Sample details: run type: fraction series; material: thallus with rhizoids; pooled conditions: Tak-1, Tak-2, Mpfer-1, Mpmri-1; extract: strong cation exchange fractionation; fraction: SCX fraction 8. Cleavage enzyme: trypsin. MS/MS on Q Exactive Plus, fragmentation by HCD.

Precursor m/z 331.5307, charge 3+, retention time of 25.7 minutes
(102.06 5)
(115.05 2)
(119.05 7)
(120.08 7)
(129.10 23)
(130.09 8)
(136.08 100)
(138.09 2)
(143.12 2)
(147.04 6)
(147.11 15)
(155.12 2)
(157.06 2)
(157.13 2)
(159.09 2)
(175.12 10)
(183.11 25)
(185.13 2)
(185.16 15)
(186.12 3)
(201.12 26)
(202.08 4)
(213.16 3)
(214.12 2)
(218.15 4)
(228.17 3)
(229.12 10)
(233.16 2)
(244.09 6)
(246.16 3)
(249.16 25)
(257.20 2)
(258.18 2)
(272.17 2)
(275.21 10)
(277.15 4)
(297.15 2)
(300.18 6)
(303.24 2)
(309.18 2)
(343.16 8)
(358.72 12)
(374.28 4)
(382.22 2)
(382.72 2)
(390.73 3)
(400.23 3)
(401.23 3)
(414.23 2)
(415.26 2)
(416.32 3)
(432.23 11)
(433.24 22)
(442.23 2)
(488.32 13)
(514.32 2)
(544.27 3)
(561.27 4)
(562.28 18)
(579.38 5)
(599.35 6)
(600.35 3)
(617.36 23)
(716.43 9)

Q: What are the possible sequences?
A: YIVENVKK (99%)

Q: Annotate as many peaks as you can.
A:
* 102.06 = Imm-E
* 129.10 = y1-H2O
* 130.09 = y1-NH3
* 136.08 = Imm-Y
* 147.11 = y1
* 185.16 = int(IV-CO)
* 186.12 = int(NV-CO)
* 201.12 = int(VE-CO)
* 213.16 = int(IV)
* 214.12 = int(NV)
* 228.17 = int(VK)
* 229.12 = int(VE)
* 244.09 = int(EN)
* 249.16 = a2
* 257.20 = y2-H2O
* 258.18 = y2-NH3
* 275.21 = y2
* 277.15 = b2
* 300.18 = y5-H2O++
* 309.18 = y5++
* 343.16 = int(VEN)
* 358.72 = y6++
* 374.28 = y3
* 415.26 = y7++
* 442.23 = int(VENV)
* 488.32 = y4
* 599.35 = y5-H2O
* 617.36 = y5
* 716.43 = y6

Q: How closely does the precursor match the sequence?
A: The deviation from the calculated m/z of 331.5307 is 0.0 ppm.

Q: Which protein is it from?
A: Uroporphyrinogen decarboxylase (AXG93_4461s1010, A0A176WS67), residues 292 to 299.

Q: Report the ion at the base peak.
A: The ion observed at m/z 136.08 is Imm-Y. It represents the immonium ion of tyrosine.

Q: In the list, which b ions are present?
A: b2.